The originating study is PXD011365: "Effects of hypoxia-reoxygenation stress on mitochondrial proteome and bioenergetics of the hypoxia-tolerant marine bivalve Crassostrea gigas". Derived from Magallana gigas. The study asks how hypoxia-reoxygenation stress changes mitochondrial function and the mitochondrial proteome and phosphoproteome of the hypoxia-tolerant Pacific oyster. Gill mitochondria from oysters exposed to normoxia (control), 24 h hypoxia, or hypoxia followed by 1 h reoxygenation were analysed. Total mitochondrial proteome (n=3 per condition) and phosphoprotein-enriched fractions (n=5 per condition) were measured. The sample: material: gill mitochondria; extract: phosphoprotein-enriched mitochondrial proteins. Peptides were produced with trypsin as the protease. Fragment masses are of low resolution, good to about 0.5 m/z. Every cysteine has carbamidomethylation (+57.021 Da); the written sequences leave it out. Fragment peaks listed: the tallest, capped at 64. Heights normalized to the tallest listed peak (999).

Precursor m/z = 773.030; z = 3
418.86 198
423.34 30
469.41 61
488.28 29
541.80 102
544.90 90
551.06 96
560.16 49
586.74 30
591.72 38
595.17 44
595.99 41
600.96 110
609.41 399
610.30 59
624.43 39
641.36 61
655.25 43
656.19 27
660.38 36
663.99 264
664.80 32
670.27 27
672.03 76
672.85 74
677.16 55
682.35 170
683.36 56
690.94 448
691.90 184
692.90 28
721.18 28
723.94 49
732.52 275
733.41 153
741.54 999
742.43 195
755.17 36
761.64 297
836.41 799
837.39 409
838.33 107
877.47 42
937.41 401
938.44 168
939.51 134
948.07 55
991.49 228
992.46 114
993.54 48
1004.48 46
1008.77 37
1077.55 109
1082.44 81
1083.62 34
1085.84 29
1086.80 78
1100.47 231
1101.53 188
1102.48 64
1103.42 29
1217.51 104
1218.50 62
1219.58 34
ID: WVHPEIDNPEYTPDSNLYK
Posterior probability: 99%
Lower-ranked matches: n/a
Modified residues: none | Elemental formula: C106H149N25O34 | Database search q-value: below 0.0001
Peaks accounted for: 741.54 [b12 2+] | 836.41 [y7] | 690.94 [b11 2+] | 837.39 [y7 M+1] | 937.41 [y8] | 609.41 [b10 2+] | 732.52 [b12-H2O 2+] | 663.99 [y11 2+] | 1100.47 [y9] | 991.49 [b8] | 418.86 [y7 2+] | 1101.53 [y9 M+1] | 938.44 [y8 M+1] | 992.46 [b8 M+1] | 1217.51 [b10] | 541.80 [y9-H2O 2+] | 551.06 [y9 2+] | 544.90 [b9 2+] | 1082.44 [y9-H2O] | 1218.50 [b10 M+1] | 1004.48 [b17 2+] | 877.47 [b7] | 624.43 [y5] | 1083.62 [y9-H2O M+1]